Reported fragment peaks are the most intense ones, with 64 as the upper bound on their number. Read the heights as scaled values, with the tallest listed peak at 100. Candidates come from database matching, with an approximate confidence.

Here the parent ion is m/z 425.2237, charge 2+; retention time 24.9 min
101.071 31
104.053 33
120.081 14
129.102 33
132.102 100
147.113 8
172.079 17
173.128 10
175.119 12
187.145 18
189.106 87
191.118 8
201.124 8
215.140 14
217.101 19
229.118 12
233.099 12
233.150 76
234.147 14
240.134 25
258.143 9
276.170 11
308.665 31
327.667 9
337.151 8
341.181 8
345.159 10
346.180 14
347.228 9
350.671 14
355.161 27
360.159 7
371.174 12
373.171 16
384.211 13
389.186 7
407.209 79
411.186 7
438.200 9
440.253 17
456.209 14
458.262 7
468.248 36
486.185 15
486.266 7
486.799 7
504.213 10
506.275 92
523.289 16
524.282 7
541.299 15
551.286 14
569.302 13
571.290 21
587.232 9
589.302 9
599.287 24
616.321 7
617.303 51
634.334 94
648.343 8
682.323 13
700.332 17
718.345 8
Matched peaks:
| m/z | ion |
|---|---|
| 132.102 | y1+ |
| 233.150 | y2+ |
| 258.143 | b2+ |
| 373.171 | b3+ |
| 617.303 | b5+ |
| 718.345 | b6+ |
| 215.140 | y2-H2O+ |
| 346.180 | y3-H2O+ |
| 240.134 | b2-H2O+ |
| 355.161 | b3-H2O+ |
| 468.248 | b4-H2O+ |
| 599.287 | b5-H2O+ |
| 700.332 | b6-H2O+ |
| 350.671 | b6-H2O++ |
| 589.302 | a5+ |
| 360.159 | int(DIM) |
| 104.053 | imm. M |
Peptide matches:
1. EKDIMTI, probability 0.95
Cleavages seen: 4 of 6 | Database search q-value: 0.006 | Protein's organism: Akkermansia muciniphila | Order not fixed by the main ion series: E1-K2, I4-M5

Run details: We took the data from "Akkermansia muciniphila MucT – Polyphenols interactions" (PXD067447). The sample comes from Akkermansia muciniphila ATCC BAA-835. The peptides come from proteins digested with trypsin. Fragment spectra were generated by HCD and measured on Orbitrap Exploris 480.